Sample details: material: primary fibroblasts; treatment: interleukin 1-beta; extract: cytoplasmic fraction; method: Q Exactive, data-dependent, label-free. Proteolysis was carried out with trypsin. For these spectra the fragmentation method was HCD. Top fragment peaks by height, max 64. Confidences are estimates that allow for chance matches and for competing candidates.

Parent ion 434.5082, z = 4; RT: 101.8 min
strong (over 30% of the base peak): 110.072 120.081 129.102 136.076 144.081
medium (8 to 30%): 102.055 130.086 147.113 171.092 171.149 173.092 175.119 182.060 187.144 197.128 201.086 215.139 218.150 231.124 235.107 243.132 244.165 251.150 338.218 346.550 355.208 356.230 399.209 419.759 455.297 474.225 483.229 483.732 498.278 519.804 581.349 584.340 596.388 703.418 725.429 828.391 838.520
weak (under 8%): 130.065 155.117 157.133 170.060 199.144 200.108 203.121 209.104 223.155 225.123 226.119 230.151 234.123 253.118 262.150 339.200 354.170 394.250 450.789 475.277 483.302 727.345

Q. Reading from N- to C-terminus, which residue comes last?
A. Lysine, written K.

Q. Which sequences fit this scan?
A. {"KNLVELAELELKHAK": "almost certain, 99%"}

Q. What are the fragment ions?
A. [(102.055, "imm(E)"), (110.072, "imm(H)"), (129.102, "y1-H2O"), (130.086, "y1-NH3"), (147.113, "y1"), (218.150, "y2"), (226.119, "b2-NH3"), (338.218, "b3-H2O"), (339.200, "b3-NH3"), (355.208, "y3"), (356.230, "b3"), (419.759, "y7²⁺"), (455.297, "b4"), (475.277, "y8-H2O²⁺"), (483.302, "y4"), (519.804, "y9²⁺"), (584.340, "b5"), (596.388, "y5"), (725.429, "y6"), (838.520, "y7")]

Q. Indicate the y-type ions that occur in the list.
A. y1, y2, y3, y4, y5, y6, y7 and y9.